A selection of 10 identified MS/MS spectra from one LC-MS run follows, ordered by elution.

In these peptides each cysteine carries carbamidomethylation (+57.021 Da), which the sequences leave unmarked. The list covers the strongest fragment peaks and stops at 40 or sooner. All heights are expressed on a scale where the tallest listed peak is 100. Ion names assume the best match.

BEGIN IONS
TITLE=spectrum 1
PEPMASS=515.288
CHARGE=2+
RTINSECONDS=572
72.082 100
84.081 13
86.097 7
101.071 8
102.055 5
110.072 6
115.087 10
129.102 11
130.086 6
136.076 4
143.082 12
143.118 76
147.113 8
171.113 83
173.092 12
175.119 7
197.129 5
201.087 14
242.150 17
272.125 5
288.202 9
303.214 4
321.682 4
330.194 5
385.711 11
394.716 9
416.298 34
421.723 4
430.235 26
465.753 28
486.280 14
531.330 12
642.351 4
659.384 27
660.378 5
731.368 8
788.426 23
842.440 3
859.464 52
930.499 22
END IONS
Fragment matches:
mz,ion
147.113,y1 +K
303.214,y2 +R
416.298,y3 +L
531.330,y4 +D
659.384,y5 +Q
330.194,y5^2
788.426,y6 +E
394.716,y6^2
859.464,y7 +A
430.235,y7^2
930.499,y8 +A
465.753,y8^2
171.113,b2 +VA
242.150,b3 +A
129.102,y1-H2O
130.086,y1-NH3
642.351,y5-NH3
321.682,y5-NH3^2
385.711,y6-H2O^2
842.440,y7-NH3
421.723,y7-NH3^2
143.118,a2
115.087,AA-CO internal
143.082,AA internal
173.092,AE-CO internal
201.087,AE internal
272.125,AAE internal
72.082,imm(V)
84.081,imm(K-NH3)
86.097,imm(L/I)
101.071,imm(Q)
102.055,imm(E)
Candidate: VAAEQDLRK
Match confidence: very strong
Could also be: none close
Mods: none
Molecular formula: C43H76N14O15
Explained intensity: 92%
Backbone bonds with an ion: 8 of 8
Source protein: Dipeptidyl-peptidase (MXAN_3774, Q1D5W7)
Organism: Myxococcus xanthus
Observed mass: 1028.561 Da

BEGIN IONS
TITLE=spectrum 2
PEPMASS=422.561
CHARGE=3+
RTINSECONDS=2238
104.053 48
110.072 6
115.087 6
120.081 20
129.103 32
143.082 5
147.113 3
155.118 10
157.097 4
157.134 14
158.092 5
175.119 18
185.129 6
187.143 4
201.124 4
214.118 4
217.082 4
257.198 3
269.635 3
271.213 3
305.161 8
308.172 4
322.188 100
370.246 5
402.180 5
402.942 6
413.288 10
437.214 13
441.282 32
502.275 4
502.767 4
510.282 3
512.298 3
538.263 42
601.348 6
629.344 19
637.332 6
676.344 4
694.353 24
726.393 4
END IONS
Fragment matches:
mz,ion
175.119,y1 +R
322.188,y2 +F
437.214,y3 +D
538.263,y4 +T
269.635,y4^2
637.332,y5 +V
694.353,y6 +G
370.246,b4
441.282,b5 +A
629.344,b7 +MG
158.092,y1-NH3
305.161,y2-NH3
676.344,y6-H2O
271.213,a3
413.288,a5
601.348,a7
115.087,AA-CO internal
129.103,GV-CO internal
143.082,AA internal
157.097,GV internal
201.124,VT internal
214.118,AAA internal
217.082,TD internal
104.053,imm(M)
120.081,imm(F)
Candidate: KVAAAMGVTDFR
Match confidence: very strong
Could also be: none close
Mods: none
Molecular formula: C55H92N16O16S
Explained intensity: 84%
Backbone bonds with an ion: 8 of 11
Source protein: 7-cyano-7-deazaguanine synthase (queC, Q1CYI2)
Organism: Myxococcus xanthus
Observed mass: 1264.661 Da

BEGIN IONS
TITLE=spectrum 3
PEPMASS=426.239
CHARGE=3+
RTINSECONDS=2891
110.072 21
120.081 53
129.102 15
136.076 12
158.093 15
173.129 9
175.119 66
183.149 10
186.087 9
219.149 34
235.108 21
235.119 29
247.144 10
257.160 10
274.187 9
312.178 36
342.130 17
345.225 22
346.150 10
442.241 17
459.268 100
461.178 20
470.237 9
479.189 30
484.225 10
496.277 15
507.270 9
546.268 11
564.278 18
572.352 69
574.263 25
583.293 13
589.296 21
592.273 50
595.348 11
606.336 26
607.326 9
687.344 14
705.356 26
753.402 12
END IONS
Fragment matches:
mz,ion
175.119,y1 +R
274.187,y2 +V
345.225,y3 +A
459.268,y4 +N
572.352,y5 +I
235.119,b2 +HP
479.189,b4 +ED
592.273,b5 +I
705.356,b6 +I
158.093,y1-NH3
257.160,y2-NH3
442.241,y4-NH3
346.150,b3-H2O
461.178,b4-H2O
574.263,b5-H2O
687.344,b6-H2O
564.278,a5
186.087,NA internal
342.130,PED internal
110.072,imm(H)
Candidate: HPEDIIINAVR
Match confidence: very strong
Could also be: none close
Mods: none
Molecular formula: C56H93N17O17
Explained intensity: 62%
Backbone bonds with an ion: 8 of 10
Source protein: Large ribosomal subunit protein uL13 (rplM, Q1DAU5)
Organism: Myxococcus xanthus
Observed mass: 1275.695 Da
Probably co-isolated: VFVNFAR, 2+, precursor 426.74. Ions: b2 247.144, y4 507.270, y5 606.336, b5 607.326, y6 753.402

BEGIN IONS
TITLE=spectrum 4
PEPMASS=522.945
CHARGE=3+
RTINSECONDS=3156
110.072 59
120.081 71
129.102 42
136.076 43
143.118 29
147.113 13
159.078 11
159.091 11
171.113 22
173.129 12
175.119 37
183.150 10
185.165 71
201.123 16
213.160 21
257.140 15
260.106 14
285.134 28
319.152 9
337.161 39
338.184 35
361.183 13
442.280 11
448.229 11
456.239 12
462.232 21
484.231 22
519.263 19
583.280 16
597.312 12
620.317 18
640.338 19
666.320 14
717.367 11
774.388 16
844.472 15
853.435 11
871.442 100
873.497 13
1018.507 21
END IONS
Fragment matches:
mz,ion
175.119,y1 +R
448.229,y3 +WS
519.263,y4 +A
620.317,y5 +T
717.367,y6 +P
774.388,y7 +G
871.442,y8 +P
1018.507,y9 +F
213.160,b2 +VL
853.435,y8-H2O
185.165,a2
257.140,HF-CO internal
285.134,HF internal
337.161,AQH internal
484.231,AQHF internal
110.072,imm(H)
120.081,imm(F)
159.091,imm(W)
Candidate: VLAQHFPGPTAWSR
Match confidence: very strong
Could also be: none close
Mods: none
Molecular formula: C73H107N21O18
Explained intensity: 59%
Backbone bonds with an ion: 9 of 13
Source protein: FrgA protein (frgA, Q1DD83)
Organism: Myxococcus xanthus
Observed mass: 1565.813 Da

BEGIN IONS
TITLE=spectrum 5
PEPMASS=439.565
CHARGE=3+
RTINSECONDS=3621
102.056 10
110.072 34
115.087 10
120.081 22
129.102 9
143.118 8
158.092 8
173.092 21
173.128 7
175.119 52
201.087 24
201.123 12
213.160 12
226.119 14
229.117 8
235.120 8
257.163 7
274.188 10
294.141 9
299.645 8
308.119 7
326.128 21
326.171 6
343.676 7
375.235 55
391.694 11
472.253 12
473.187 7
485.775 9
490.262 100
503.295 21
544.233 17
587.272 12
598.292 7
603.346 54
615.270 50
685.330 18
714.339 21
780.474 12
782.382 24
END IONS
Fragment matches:
mz,ion
175.119,y1 +R
274.188,y2 +V
375.235,y3 +T
490.262,y4 +D
603.346,y5 +L
326.128,b3 +GMH
544.233,b5 +FA
615.270,b6 +A
714.339,b7 +V
158.092,y1-NH3
257.163,y2-NH3
472.253,y4-H2O
308.119,b3-H2O
587.272,a6
173.128,TV-CO internal
201.123,TV internal
213.160,VL internal
229.117,LD internal
110.072,imm(H)
120.081,imm(F)
Candidate: GMHFAAVLDTVR
Match confidence: very strong
Could also be: none close
Mods: none
Molecular formula: C58H93N17O16S
Explained intensity: 68%
Backbone bonds with an ion: 8 of 11
Source protein: TIGR02265 family protein (MXAN_7408, Q1CVQ9)
Organism: Myxococcus xanthus
Observed mass: 1315.673 Da

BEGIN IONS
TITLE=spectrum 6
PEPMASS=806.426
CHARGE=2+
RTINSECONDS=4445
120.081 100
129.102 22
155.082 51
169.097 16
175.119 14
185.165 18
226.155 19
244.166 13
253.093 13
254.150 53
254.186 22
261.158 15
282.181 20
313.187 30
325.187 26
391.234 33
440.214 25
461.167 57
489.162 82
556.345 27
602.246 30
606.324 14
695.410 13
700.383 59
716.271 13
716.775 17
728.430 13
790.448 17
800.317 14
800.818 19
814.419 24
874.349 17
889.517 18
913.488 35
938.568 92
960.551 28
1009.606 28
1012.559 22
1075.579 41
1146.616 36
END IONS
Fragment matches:
mz,ion
175.119,y1 +R
814.419,y7
913.488,y8 +V
1012.559,y9 +V
169.097,b2-H2O
282.181,b3-H2O
Candidate: VSLDGQVVAVEWGPR
Match confidence: strong
Could also be: none close
Mods: none
Molecular formula: C72H114N20O22
Explained intensity: 11%
Backbone bonds with an ion: 4 of 14
Source protein: SWIM zinc finger domain protein (MXAN_0141, Q1DFZ9)
Organism: Myxococcus xanthus
Observed mass: 1610.837 Da

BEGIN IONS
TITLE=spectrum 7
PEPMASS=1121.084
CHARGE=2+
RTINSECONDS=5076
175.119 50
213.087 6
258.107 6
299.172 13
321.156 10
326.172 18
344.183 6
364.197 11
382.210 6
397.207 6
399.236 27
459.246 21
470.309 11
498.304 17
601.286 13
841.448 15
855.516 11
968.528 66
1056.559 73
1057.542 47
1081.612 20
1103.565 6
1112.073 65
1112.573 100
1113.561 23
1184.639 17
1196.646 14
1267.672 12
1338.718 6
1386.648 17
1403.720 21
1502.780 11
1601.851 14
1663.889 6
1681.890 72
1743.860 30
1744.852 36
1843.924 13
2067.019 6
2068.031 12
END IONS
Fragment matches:
mz,ion
175.119,y1 +R
1386.648,y11
1743.860,y14 +PFI
1056.559,y17^2 +LRV
399.236,b3 +ELR
498.304,b4 +V
855.516,b7 +PFI
1184.639,b10 +SNQ
2067.019,b17
321.156,y2-NH3
382.210,b3-NH3
470.309,a4
1112.073,precursor-H2O^2
1112.573,precursor-NH3^2
1744.852,y14 13C
2068.031,b17 13C
Candidate: ELRVPFISNQPQYSMLYR
Match confidence: strong
Could also be: none close
Mods: none
Molecular formula: C102H157N27O28S
Explained intensity: 52%
Backbone bonds with an ion: 6 of 17
Source protein: Oxidoreductase, aldo/keto reductase family (MXAN_6482, Q1CYB9)
Organism: Myxococcus xanthus
Observed mass: 2240.153 Da

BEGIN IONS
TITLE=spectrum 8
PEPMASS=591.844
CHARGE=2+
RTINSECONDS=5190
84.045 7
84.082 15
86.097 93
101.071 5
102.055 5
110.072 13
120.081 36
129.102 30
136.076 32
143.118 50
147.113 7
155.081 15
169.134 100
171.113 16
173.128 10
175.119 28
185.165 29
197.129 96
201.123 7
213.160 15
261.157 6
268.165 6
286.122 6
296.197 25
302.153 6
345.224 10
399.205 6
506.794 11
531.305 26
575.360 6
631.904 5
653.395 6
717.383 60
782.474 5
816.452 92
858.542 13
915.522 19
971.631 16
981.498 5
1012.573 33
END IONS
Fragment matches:
mz,ion
175.119,y1 +R
345.224,y3 +AV
531.305,y4 +W
717.383,y5 +W
816.452,y6 +V
915.522,y7 +V
1012.573,y8 +P
506.794,y8^2
171.113,b2 +AV
268.165,b3 +P
143.118,a2
296.197,VPV internal
Candidate: AVPVVWWAVR
Match confidence: very strong
Could also be: none close
Mods: none
Molecular formula: C59H87N15O11
Explained intensity: 39%
Backbone bonds with an ion: 7 of 9
Source protein: Lipoprotein (MXAN_1302, Q1DCR4)
Organism: Myxococcus xanthus
Observed mass: 1181.673 Da

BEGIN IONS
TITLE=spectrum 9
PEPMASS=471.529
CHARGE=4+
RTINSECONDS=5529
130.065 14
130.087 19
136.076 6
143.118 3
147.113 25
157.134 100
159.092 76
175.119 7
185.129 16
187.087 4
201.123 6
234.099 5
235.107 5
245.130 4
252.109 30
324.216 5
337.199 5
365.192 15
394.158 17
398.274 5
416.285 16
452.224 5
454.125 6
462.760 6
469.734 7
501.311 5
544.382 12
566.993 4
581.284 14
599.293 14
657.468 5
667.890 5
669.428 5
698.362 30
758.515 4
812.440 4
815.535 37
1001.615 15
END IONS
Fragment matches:
mz,ion
147.113,y1 +K
416.285,y4 +GLV
544.382,y5 +K
657.468,y6 +L
758.515,y7 +T
815.535,y8 +G
1001.615,y9 +W
501.311,y9^2
667.890,y12^2 +SFV
566.993,y16^3
185.129,b2 +AL
130.087,y1-NH3
398.274,y4-H2O
157.134,a2
201.123,LS internal
235.107,SF internal
252.109,GGH internal
365.192,LGGH internal
159.092,imm(W)
Candidate: ALGGHLSFVWGTLKGLVK
Match confidence: very strong
Could also be: none close
Mods: none
Molecular formula: C90H143N23O21
Explained intensity: 71%
Backbone bonds with an ion: 9 of 17
Source protein: DAGKc domain-containing protein (MXAN_4683, Q1D3C4)
Organism: Myxococcus xanthus
Observed mass: 1882.087 Da

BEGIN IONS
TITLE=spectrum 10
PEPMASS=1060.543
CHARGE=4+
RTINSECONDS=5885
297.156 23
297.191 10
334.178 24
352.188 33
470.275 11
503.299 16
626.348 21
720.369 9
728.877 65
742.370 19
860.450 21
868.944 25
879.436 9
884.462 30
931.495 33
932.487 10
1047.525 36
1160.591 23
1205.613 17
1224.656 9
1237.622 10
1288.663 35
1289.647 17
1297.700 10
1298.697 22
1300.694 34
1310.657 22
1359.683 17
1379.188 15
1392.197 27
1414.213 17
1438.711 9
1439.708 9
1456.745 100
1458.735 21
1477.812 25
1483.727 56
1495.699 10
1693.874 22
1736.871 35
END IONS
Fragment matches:
mz,ion
503.299,y4
860.450,y7 +EVE
931.495,y8 +A
1160.591,y10 +TQ
1288.663,y12 +GA
1359.683,y13 +A
1456.745,y14 +P
728.877,y14^2
1483.727,b13
742.370,b13^2
1736.871,b16 +PGV
868.944,b16^2
1310.657,b25^2
1392.197,b26^2 +Y
1438.711,y14-H2O
1439.708,y14-NH3
720.369,y14-NH3^2
297.156,PAGA internal
297.191,PAK internal
Candidate: GPWNSLDEARPFIPGVPAKPASANFYPAGATQAEVEAWVK
Match confidence: strong
Could also be: none close
Mods: none
Molecular formula: C196H288N50O56
Explained intensity: 58%
Backbone bonds with an ion: 10 of 39
Source protein: Conserved domain protein (MXAN_6050, Q1CZI8)
Organism: Myxococcus xanthus
Observed mass: 4238.143 Da

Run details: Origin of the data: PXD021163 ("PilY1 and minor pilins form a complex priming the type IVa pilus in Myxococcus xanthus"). The origin of the sample is Myxococcus xanthus DK 1622. Conditions of this sample: strain: DK1622 derivative. The peptides come from proteins digested with trypsin. The instrument in this experiment was Q Exactive.